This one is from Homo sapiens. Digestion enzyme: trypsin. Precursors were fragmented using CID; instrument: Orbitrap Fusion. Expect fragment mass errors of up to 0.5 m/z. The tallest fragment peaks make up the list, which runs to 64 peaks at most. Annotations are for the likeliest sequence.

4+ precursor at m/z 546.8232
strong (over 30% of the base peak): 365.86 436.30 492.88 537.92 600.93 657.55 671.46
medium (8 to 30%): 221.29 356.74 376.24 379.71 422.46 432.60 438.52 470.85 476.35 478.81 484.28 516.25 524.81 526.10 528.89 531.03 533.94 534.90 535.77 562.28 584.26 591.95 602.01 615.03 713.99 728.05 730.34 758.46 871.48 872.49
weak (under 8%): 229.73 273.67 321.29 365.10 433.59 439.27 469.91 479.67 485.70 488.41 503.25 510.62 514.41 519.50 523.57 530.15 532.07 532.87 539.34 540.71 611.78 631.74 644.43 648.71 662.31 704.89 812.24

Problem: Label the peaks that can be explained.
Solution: 376.24 [y1 +K(tmt)], 273.67 [y2^2 +K(ac)], 365.86 [y4^2 +PS], 422.46 [y5^2 +L], 478.81 [y6^2 +I], 600.93 [y8^2 +DE], 657.55 [y9^2 +I], 713.99 [y10^2 +I], 812.24 [y12^2 +PV], 562.28 [b3 +(tmt)-C(cam)AT], 758.46 [b5 +PV], 871.48 [b6 +I], 436.30 [b6^2], 492.88 [b7^2 +I], 615.03 [b9^2 +DE], 671.46 [b10^2 +I], 728.05 [b11^2 +L], 591.95 [y8-H2O^2], 662.31 [b10-H2O^2], 730.34 [y4 or a5], 872.49 [b6 13C]

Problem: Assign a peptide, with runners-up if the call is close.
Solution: (tmt)-C(cam)ATPVIIDEILPSK(ac)K(tmt) (prob. 0.99)

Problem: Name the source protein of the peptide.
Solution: Targeting protein for Xklp2 (TPX2, Q9ULW0), residues 145 to 159.

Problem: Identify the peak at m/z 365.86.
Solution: The annotation at m/z 365.86 is y4^2, which stands for the last 4 residues (PSKK), charge 2+.